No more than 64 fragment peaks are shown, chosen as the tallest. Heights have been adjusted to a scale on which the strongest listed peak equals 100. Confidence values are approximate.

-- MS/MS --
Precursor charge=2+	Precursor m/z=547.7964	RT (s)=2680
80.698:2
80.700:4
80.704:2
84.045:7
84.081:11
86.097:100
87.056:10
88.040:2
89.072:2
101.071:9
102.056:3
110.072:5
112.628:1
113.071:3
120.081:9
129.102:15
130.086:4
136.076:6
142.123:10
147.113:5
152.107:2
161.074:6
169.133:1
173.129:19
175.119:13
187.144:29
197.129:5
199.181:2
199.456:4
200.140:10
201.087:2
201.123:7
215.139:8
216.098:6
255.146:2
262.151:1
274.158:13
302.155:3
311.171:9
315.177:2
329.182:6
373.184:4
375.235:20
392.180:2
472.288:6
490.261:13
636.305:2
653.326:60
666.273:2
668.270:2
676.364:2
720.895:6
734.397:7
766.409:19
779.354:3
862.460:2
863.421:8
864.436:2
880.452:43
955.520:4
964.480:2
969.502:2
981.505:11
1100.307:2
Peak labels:
175.119: y1
262.151: y2
375.235: y3
490.261: y4
653.326: y5
766.409: y6
880.452: y7
981.505: y8
215.139: b2
329.182: b3
636.305: y5-NH3
863.421: y7-NH3
964.480: y8-NH3
197.129: b2-H2O
311.171: b3-H2O
187.144: a2
173.129: internal-LS-CO
201.123: internal-LS
216.098: internal-TN
392.180: internal-IYD
86.097: imm. L/I
87.056: imm. N
88.040: imm. D
136.076: imm. Y
Possible sequences:
1. ITNIYDLSR 0.99
Mods: none | Molecular formula: C48H79N13O16 | Monoisotopic mass: 1093.5768 Da | Error: +1.3 ppm | Share of listed intensity explained: 69% | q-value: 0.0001 | Protein: Putative zinc finger protein (A0A3Q0KMC4) | Position in protein: 298-306 | Species: Schistosoma mansoni | Order taken from the database: none

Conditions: Source species: Schistosoma mansoni. Sample conditions: material: esophageal fragment; time: adult, 45 days after mouse infection. The peptides come from proteins digested with trypsin.